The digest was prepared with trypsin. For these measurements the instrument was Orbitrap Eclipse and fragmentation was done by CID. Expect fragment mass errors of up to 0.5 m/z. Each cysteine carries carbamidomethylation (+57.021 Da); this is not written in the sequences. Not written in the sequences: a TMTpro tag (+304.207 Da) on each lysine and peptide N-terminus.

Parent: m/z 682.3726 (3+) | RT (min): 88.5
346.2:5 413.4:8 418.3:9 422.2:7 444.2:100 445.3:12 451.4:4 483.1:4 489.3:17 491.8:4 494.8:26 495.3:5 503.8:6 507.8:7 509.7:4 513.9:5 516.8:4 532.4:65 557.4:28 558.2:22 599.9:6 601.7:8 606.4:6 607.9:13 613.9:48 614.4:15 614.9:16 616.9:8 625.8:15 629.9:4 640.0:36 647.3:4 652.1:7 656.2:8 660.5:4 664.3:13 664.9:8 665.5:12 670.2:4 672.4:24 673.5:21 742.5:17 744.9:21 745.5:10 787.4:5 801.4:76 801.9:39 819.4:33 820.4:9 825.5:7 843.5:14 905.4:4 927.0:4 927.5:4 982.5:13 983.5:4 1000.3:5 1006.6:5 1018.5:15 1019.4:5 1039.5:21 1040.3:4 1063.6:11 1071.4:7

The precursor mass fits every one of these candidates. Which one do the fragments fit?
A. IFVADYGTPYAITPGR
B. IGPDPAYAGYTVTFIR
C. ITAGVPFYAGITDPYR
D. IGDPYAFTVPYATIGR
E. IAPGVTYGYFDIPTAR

It is E, IAPGVTYGYFDIPTAR. b and y ions with a match: 5 for A, 3 for B, 4 for C, 2 for D and 15 for E.

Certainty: 0.99
Identified fragments:
b(1): 418.3
y(4): 444.2
y(4) M+1: 445.3
b(2): 489.3
y(8)²⁺: 491.8
b(8)²⁺: 532.4
y(5): 557.4
y(10)²⁺: 601.7
b(9)²⁺: 613.9
y(6): 672.4
b(5): 742.5
b(11)²⁺: 744.9
b(12)²⁺: 801.4
y(7): 819.4
y(7) M+1: 820.4
b(6)-H2O: 825.5
b(6): 843.5
b(15)-H2O²⁺: 927.0
y(8): 982.5
y(8) M+1: 983.5
b(7): 1006.6
y(9): 1039.5
y(9) M+1: 1040.3
b(8): 1063.6